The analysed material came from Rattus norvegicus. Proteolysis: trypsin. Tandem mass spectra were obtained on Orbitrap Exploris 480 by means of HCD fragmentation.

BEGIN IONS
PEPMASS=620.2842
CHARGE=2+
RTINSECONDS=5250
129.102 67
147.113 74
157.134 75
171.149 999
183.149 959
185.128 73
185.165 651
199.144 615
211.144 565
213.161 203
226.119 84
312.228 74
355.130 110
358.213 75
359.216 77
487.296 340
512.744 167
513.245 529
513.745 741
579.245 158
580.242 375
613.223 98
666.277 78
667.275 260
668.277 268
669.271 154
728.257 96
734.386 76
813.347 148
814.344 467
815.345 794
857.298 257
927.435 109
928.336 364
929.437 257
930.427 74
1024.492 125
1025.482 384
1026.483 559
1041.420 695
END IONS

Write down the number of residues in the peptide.
10 residues in total.

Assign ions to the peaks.
y1 147.113
y4 613.223
y5 728.257
y6 857.298
y7 928.336
y8 1041.420
b2 199.144
b3 312.228
y1-H2O 129.102
a2 171.149

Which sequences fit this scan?
VVLAEDC[+45.9877]WMK
Reliability: 99%
Competing matches: none close